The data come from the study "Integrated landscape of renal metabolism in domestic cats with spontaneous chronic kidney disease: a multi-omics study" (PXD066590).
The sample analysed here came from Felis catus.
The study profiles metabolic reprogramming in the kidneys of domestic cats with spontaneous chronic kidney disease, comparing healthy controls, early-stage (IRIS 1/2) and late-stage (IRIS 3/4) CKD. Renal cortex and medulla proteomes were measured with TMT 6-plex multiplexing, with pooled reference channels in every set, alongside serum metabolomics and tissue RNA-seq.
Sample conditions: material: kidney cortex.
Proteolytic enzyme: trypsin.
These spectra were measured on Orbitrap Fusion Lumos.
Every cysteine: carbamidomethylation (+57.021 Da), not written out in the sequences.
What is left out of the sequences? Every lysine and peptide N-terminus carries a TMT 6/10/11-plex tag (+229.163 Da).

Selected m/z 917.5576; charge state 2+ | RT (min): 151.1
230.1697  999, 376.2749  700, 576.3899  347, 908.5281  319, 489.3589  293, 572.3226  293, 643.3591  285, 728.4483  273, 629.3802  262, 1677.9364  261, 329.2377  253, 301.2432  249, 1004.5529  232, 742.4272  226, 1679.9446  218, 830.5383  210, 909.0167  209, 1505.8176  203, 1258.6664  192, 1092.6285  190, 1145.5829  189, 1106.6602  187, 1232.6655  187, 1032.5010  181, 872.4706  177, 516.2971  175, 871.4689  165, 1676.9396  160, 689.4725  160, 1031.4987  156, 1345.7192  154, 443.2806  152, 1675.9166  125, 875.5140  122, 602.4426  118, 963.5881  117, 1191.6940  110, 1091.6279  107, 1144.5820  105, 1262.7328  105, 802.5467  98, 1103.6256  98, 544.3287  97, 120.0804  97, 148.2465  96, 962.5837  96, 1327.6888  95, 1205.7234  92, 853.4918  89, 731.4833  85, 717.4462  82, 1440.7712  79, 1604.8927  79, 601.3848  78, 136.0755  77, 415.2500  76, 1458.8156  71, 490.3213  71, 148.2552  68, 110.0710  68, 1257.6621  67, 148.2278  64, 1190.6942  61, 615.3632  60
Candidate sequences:
1. GGATLVFEVELLK, probability 0.99
Mods: only the fixed ones
Formula: C80[13C]8H146N16[15N]2O23
Precursor error: -0.6 ppm
Matched intensity: 37%
Bond coverage: 10 of 12
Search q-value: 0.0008
Organism: Felis catus
Order not shown by the fragments: G1-A3
Peak annotations: F immonium (120.08); tag ion (230.17); y1+ (376.27); b3+ (415.25); y2+ (489.36); b4+ (516.30); a5+ (601.38); y3+ (602.44); b5+ (629.38); b6+ (728.45); y4+ (731.48); b7+ (875.51); b8+ (1004.55); b9+ (1103.63); y7+ (1106.66); y8+ (1205.72); b10+ (1232.67); b12+ (1458.82)